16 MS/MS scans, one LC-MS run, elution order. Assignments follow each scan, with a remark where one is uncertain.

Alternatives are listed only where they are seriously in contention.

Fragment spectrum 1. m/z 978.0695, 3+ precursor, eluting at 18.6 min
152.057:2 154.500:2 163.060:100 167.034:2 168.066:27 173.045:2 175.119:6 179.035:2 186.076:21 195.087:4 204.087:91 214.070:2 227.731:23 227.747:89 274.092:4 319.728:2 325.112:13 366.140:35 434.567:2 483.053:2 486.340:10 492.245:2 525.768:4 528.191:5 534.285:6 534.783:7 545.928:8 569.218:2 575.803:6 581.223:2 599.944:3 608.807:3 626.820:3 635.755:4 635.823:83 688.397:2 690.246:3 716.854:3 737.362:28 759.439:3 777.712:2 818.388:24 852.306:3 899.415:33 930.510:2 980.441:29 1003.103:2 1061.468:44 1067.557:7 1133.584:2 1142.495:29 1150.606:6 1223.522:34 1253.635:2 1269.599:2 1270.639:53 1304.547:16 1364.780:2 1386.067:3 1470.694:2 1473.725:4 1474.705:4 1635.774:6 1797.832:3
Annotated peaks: 168.066 = HexNAc-2H2O | 175.119 = y1 | 186.076 = HexNAc-H2O | 195.087 = b2 | 204.087 = HexNAc | 366.140 = HexHexNAc | 486.340 = y4 | 528.191 = Hex2HexNAc | 534.285 = Y0++ | 534.783 = Y0++ isotope | 545.928 = Y3+++ | 599.944 = Y4+++ | 635.823 = Y1++ | 688.397 = y6 | 737.362 = Y2++ | 759.439 = y7 | 818.388 = Y3++ | 899.415 = Y4++ | 930.510 = y9 | 980.441 = Y5++ | 1067.557 = Y0 | 1270.639 = Y1 | 1473.725 = Y2 | 1635.774 = Y3 | 1797.832 = Y4
Matches:
1. HGN(+1864.63)ASDVVLR | strong

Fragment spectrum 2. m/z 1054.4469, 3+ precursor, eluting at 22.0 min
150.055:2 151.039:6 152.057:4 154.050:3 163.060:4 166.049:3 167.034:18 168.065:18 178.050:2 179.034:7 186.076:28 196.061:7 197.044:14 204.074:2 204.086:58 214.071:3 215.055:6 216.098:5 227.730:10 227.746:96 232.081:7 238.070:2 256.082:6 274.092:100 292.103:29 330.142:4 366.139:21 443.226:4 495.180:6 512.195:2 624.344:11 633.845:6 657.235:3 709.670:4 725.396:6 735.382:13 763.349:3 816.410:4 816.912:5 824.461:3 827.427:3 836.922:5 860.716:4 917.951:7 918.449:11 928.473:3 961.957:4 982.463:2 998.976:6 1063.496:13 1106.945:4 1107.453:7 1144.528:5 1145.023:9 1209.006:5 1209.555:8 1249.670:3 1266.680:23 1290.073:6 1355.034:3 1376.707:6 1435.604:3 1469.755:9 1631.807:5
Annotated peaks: 168.065 = HexNAc-2H2O | 186.076 = HexNAc-H2O | 204.086 = HexNAc | 216.098 = b2 | 274.092 = NeuAc-H2O | 292.103 = NeuAc | 330.142 = b3 | 366.139 = HexHexNAc | 443.226 = b4 | 624.344 = y6 | 633.845 = Y0++ | 657.235 = HexHexNAcNeuAc | 725.396 = y7 | 735.382 = Y1++ | 824.461 = y8 | 827.427 = b8 | 1266.680 = Y0 | 1469.755 = Y1
Matches:
1. NTNLVTPSVGHK with O-linked sugar of composition HexNAc2Hex2NeuAc4 (+1894.646 Da) (unlocalised) | strong

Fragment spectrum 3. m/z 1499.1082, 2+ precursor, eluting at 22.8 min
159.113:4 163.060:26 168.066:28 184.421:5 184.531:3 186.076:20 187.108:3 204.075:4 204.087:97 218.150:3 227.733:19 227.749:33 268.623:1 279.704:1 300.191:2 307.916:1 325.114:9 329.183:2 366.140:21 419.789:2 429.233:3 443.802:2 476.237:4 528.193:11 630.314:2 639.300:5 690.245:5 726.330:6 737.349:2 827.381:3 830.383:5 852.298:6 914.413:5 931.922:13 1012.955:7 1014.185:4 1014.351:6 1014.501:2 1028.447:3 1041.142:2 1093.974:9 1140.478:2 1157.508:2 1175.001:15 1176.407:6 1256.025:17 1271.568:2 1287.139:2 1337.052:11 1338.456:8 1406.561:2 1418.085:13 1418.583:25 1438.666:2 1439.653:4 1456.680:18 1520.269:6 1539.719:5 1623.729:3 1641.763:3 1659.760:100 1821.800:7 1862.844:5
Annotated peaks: 159.113 = a2 | 168.066 = HexNAc-2H2O | 186.076 = HexNAc-H2O | 187.108 = b2 | 204.087 = HexNAc | 218.150 = y2 | 300.191 = b3 | 329.183 = y3-H2O | 366.140 = HexHexNAc | 429.233 = b4 | 476.237 = y4 | 528.193 = Hex2HexNAc | 630.314 = b6 | 639.300 = y5 | 726.330 = y6 | 827.381 = y7 | 830.383 = Y1++ | 914.413 = y8 | 931.922 = Y2++ | 1012.955 = Y3++ | 1028.447 = y9 | 1093.974 = Y4++ | 1140.478 = y10-NH3 | 1157.508 = y10 | 1175.001 = Y5++ | 1456.680 = Y0 | 1659.760 = Y1 | 1862.844 = Y2
Matches:
1. SVLEN(+1540.53)STSYEEAK | strong

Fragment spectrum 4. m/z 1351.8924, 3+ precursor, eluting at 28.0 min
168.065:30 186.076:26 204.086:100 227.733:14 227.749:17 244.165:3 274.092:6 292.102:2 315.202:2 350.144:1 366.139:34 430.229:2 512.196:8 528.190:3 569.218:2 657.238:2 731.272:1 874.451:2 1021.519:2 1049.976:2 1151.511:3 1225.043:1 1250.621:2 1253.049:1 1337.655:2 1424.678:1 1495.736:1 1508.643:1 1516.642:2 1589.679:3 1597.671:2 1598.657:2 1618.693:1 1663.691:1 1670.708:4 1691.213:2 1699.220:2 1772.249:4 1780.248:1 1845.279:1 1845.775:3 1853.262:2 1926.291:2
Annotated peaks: 168.065 = HexNAc-2H2O | 186.076 = HexNAc-H2O | 204.086 = HexNAc | 244.165 = y2 | 274.092 = NeuAc-H2O | 292.102 = NeuAc | 315.202 = y3 | 366.139 = HexHexNAc | 430.229 = y4 | 528.190 = Hex2HexNAc | 657.238 = HexHexNAcNeuAc | 874.451 = y8 | 1021.519 = y9 | 1049.976 = Y0++ | 1151.511 = Y1++ | 1250.621 = y11 | 1253.049 = Y2++ | 1337.655 = y12 | 1424.678 = y13 | 1495.736 = y14
Matches:
1. GTNESDASSTQFTTEIDAPK, glycosylated (about 1955 Da of glycan, composition uncertain) | strong

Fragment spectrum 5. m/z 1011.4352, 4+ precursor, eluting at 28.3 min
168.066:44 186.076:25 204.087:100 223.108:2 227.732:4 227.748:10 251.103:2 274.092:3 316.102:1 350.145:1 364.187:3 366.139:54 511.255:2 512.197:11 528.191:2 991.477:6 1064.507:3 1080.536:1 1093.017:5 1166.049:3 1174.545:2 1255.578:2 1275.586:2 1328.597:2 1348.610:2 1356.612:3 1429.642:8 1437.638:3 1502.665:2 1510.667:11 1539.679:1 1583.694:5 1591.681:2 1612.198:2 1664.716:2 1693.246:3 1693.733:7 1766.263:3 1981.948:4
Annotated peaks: 168.066 = HexNAc-2H2O | 186.076 = HexNAc-H2O | 204.087 = HexNAc | 223.108 = a2 | 251.103 = b2 | 364.187 = b3 | 366.139 = HexHexNAc | 511.255 = b4 | 512.197 = HexHexNAcFuc | 528.191 = Hex2HexNAc | 991.477 = Y1++ | 1064.507 = Y1+Fuc++ | 1093.017 = Y2++ | 1166.049 = Y2+Fuc++ | 1981.948 = Y1
Matches:
1. SYIFIYDGNKNSTTR, glycosylated (about 2264 Da of glycan, composition uncertain) | strong

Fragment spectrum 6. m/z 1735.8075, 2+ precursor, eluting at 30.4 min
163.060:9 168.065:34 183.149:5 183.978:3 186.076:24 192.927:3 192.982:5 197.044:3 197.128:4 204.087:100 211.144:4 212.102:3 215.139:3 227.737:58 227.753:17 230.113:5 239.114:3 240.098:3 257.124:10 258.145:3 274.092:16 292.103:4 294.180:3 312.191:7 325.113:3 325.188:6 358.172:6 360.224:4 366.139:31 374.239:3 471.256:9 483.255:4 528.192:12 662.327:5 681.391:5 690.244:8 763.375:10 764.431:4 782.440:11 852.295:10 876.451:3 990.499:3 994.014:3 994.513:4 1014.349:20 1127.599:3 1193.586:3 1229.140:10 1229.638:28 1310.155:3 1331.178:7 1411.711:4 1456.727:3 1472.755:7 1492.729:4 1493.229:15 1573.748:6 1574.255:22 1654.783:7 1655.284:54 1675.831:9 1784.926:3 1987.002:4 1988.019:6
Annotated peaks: 168.065 = HexNAc-2H2O | 183.149 = internal-PL-CO | 186.076 = HexNAc-H2O | 197.128 = b2-H2O | 204.087 = HexNAc | 211.144 = internal-PL | 212.102 = internal-TQ-H2O | 215.139 = b2 | 230.113 = internal-TQ | 257.124 = internal-QQ | 258.145 = y2-NH3 | 294.180 = internal-PLT-H2O | 312.191 = internal-PLT | 325.188 = b3-H2O | 358.172 = internal-TQQ | 366.139 = HexHexNAc | 374.239 = y3 | 471.256 = b4 | 483.255 = internal-PASQV | 528.192 = Hex2HexNAc | 662.327 = y5 | 681.391 = b6 | 763.375 = y6 | 764.431 = b7-H2O | 782.440 = b7 | 876.451 = y7 | 990.499 = y8 | 1127.599 = Y0++ | 1229.140 = Y1++ | 1229.638 = Y1++ isotope | 1411.711 = Y3++ | 1472.755 = y13 | 1492.729 = Y4++ | 1573.748 = Y5++
Matches:
1. ITQQPLTPASQVNLTC(+57.02)QVQK, glycosylated (about 1216 Da of glycan, composition uncertain) | strong

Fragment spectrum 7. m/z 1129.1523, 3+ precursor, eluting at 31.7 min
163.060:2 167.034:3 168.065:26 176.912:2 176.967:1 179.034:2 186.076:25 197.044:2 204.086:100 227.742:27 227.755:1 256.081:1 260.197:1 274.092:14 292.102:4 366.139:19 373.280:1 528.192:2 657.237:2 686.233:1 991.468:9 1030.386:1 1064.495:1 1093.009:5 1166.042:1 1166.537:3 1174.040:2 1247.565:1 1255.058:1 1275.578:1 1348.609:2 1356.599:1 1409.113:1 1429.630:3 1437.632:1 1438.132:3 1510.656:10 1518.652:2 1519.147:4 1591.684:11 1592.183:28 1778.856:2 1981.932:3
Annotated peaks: 168.065 = HexNAc-2H2O | 186.076 = HexNAc-H2O | 204.086 = HexNAc | 260.197 = y2 | 366.139 = HexHexNAc | 373.280 = y3 | 528.192 = Hex2HexNAc | 686.233 = b5 | 991.468 = Y1++ | 1064.495 = Y1+Fuc++ | 1093.009 = Y2++ | 1166.042 = Y2+Fuc++ | 1166.537 = Y2+Fuc++ isotope | 1174.040 = Y3++ | 1255.058 = Y4++ | 1778.856 = Y0 | 1981.932 = Y1
Matches:
1. WSC(+57.02)DHTQNITYLLK plus an N-glycan near 1607 Da; its composition is open | strong

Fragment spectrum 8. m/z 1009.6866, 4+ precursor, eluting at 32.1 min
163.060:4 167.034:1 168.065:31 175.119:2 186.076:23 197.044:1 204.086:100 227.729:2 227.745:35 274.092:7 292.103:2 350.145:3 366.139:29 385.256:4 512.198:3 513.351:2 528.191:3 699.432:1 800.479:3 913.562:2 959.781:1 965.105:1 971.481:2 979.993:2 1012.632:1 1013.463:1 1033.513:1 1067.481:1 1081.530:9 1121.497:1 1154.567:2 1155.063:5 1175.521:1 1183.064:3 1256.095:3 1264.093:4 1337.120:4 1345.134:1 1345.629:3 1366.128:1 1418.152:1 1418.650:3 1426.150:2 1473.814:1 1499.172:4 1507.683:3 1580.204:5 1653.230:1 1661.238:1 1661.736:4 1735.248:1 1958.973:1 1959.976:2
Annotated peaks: 168.065 = HexNAc-2H2O | 175.119 = y1 | 186.076 = HexNAc-H2O | 204.086 = HexNAc | 366.139 = HexHexNAc | 385.256 = y3 | 512.198 = HexHexNAcFuc | 513.351 = y4 | 528.191 = Hex2HexNAc | 699.432 = y5 | 800.479 = y6 | 913.562 = y7 | 979.993 = Y0++ | 1012.632 = y8 | 1081.530 = Y1++ | 1154.567 = Y1+Fuc++ | 1155.063 = Y1+Fuc++ isotope | 1183.064 = Y2++ | 1256.095 = Y2+Fuc++ | 1264.093 = Y3++ | 1345.134 = Y4++ | 1345.629 = Y4++ isotope | 1426.150 = Y5++ | 1958.973 = Y0 | 1959.976 = Y0 isotope
Matches:
1. GEGNETNNMVITWKPLR carrying about 2077 Da of N-glycan of unsettled composition | strong

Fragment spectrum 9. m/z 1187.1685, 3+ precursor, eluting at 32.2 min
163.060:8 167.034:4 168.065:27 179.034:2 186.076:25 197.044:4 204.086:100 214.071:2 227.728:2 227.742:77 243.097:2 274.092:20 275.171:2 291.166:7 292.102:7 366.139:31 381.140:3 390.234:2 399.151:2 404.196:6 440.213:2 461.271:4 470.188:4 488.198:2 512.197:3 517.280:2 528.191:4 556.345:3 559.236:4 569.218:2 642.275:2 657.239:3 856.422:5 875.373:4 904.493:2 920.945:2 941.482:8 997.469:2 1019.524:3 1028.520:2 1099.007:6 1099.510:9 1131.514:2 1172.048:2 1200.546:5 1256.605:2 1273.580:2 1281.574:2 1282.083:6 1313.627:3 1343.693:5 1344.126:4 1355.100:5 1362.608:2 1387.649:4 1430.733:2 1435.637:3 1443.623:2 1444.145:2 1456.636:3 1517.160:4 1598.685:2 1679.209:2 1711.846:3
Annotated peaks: 168.065 = HexNAc-2H2O | 186.076 = HexNAc-H2O | 204.086 = HexNAc | 291.166 = y3 | 366.139 = HexHexNAc | 390.234 = y4 | 440.213 = internal-PNLD | 461.271 = y5 | 512.197 = HexHexNAcFuc | 528.191 = Hex2HexNAc | 904.493 = y9 | 997.469 = Y0++ | 1019.524 = y10 | 1099.007 = Y1++ | 1099.510 = Y1++ isotope | 1172.048 = Y1+Fuc++ | 1200.546 = Y2++ | 1273.580 = Y2+Fuc++ | 1281.574 = Y3++ | 1282.083 = Y3++ isotope | 1343.693 = y13 | 1362.608 = Y4++ | 1430.733 = y14 | 1443.623 = Y5++
Matches:
1. TNSTC(+57.02)SPNLDAC(+57.02)LVAVSGK plus an N-glycan near 1566 Da; its composition is open | strong

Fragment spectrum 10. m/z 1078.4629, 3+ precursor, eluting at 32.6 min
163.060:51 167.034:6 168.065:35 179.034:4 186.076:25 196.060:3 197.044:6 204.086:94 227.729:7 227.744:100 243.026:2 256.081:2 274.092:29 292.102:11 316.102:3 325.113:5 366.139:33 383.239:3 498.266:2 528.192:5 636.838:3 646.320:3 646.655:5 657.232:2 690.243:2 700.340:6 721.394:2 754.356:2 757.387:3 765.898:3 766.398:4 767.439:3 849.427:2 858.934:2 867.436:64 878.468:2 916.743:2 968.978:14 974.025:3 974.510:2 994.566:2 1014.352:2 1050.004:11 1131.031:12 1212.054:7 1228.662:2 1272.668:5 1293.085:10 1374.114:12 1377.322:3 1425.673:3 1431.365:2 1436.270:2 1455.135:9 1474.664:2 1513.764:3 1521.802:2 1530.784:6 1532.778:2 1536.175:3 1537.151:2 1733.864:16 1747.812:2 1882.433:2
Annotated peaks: 168.065 = HexNAc-2H2O | 186.076 = HexNAc-H2O | 204.086 = HexNAc | 366.139 = HexHexNAc | 383.239 = y3 | 498.266 = y4 | 528.192 = Hex2HexNAc | 646.320 = Y2+++ | 646.655 = Y2+++ isotope | 700.340 = Y3+++ | 754.356 = Y4+++ | 765.898 = Y0++ | 766.398 = Y0++ isotope | 767.439 = y7 | 867.436 = Y1++ | 878.468 = y8-NH3 | 968.978 = Y2++ | 994.566 = y9 | 1050.004 = Y3++ | 1131.031 = Y4++ | 1212.054 = Y5++ | 1228.662 = y11 | 1530.784 = Y0 | 1733.864 = Y1
Matches:
1. TNSSFVQGLVDHVK, glycosylated (about 1703 Da of glycan, composition uncertain) | strong

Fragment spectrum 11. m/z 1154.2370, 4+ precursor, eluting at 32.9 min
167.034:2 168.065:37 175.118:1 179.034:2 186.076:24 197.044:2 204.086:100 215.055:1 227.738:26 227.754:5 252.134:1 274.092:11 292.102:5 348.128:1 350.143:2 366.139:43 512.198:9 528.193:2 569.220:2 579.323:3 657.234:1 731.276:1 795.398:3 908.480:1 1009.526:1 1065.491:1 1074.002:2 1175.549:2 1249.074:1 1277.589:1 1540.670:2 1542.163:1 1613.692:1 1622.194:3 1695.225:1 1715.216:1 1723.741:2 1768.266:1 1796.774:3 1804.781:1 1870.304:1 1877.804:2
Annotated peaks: 168.065 = HexNAc-2H2O | 175.118 = y1 | 186.076 = HexNAc-H2O | 204.086 = HexNAc | 274.092 = NeuAc-H2O | 292.102 = NeuAc | 366.139 = HexHexNAc | 512.198 = HexHexNAcFuc | 528.193 = Hex2HexNAc | 579.323 = y4 | 657.234 = HexHexNAcNeuAc | 795.398 = y6 | 908.480 = y7 | 1009.526 = y8 | 1074.002 = Y0++ | 1175.549 = Y1++
Matches:
1. LEDFNYNN(+2465.89)QTITDQIYR selected as M+1 | strong

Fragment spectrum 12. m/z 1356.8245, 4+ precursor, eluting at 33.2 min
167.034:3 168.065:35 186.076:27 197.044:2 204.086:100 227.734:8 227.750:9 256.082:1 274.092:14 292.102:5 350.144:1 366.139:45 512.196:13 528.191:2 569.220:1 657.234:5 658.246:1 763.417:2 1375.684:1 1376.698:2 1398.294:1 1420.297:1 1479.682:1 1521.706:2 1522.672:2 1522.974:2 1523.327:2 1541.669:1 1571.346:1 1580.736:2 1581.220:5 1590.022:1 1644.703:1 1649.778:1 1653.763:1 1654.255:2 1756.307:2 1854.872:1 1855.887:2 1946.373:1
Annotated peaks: -
Matches: none found

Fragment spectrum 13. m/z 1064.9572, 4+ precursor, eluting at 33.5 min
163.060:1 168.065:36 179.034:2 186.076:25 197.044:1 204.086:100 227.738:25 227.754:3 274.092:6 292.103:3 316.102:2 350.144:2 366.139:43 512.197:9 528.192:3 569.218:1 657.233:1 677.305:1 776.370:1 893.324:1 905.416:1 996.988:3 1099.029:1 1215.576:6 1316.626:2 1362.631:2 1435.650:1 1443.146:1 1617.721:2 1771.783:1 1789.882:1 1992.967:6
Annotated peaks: 168.065 = HexNAc-2H2O | 186.076 = HexNAc-H2O | 204.086 = HexNAc | 274.092 = NeuAc-H2O | 292.103 = NeuAc | 366.139 = HexHexNAc | 512.197 = HexHexNAcFuc | 528.192 = Hex2HexNAc | 657.233 = HexHexNAcNeuAc | 677.305 = y5 | 776.370 = y6 | 905.416 = y7 | 996.988 = Y1++ | 1215.576 = y10 | 1316.626 = y11 | 1789.882 = Y0 | 1992.967 = Y1
Matches:
1. FLN(+2465.89)VTPNVEVNVEC(+57.02)R selected as M+1 | strong

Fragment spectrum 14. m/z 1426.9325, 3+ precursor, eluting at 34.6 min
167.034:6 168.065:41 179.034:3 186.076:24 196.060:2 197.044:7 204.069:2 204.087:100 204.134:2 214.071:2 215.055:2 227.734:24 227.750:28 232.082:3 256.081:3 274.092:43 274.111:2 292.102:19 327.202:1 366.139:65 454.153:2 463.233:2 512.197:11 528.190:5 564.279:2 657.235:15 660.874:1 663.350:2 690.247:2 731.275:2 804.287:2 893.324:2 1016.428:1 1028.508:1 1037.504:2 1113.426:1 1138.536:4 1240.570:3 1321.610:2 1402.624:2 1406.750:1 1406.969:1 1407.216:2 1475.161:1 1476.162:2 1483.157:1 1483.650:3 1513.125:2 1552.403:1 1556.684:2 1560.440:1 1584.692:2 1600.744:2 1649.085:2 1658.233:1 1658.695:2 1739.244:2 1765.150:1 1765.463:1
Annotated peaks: 168.065 = HexNAc-2H2O | 186.076 = HexNAc-H2O | 204.087 = HexNAc | 204.134 = y2 | 274.092 = NeuAc-H2O | 292.102 = NeuAc | 327.202 = b3 | 366.139 = HexHexNAc | 463.233 = y4 | 512.197 = HexHexNAcFuc | 528.190 = Hex2HexNAc | 564.279 = y5 | 657.235 = HexHexNAcNeuAc | 663.350 = y6 | 1138.536 = Y1++ | 1483.157 = Y5++ | 1483.650 = Y5++ isotope
Matches:
1. VINFYAGANQSMNVTC(+57.02)VGK with an N-glycan of about 2206 Da, composition not settled | strong

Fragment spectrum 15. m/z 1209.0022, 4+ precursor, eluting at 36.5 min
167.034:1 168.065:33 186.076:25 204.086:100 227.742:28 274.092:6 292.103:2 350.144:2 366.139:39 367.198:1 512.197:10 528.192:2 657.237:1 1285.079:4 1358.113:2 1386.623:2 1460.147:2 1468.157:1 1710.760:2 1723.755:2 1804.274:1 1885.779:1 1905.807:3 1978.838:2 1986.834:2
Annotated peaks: -
Matches: not identified

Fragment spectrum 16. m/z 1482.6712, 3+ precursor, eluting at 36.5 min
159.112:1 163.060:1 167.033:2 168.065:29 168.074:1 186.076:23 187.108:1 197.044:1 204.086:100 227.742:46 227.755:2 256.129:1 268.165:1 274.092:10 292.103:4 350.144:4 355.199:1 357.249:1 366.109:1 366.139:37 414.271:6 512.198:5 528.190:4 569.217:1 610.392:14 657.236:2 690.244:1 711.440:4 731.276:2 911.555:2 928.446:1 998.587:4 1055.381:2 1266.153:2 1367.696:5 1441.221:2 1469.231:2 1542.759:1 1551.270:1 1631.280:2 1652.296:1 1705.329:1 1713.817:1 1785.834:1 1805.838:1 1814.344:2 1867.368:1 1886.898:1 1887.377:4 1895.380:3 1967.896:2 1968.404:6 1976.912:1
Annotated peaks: 159.112 = a2 | 168.065 = HexNAc-2H2O | 186.076 = HexNAc-H2O | 187.108 = b2 | 204.086 = HexNAc | 256.129 = b3-H2O | 268.165 = internal-GPI | 355.199 = b4-H2O | 357.249 = y3 | 366.139 = HexHexNAc | 414.271 = y4 | 512.198 = HexHexNAcFuc | 528.190 = Hex2HexNAc | 610.392 = y6 | 711.440 = y7 | 911.555 = y9 | 998.587 = y10 | 1266.153 = Y0++ | 1367.696 = Y1++ | 1469.231 = Y2++ | 1631.280 = Y4++
Matches:
1. SVSVAAGDSATLNC(+57.02)TVSSLTPVGPIK with an N-glycan of about 1915 Da, composition not settled | strong

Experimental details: The proteins underwent trypsin digestion. Fragmentation | HCD.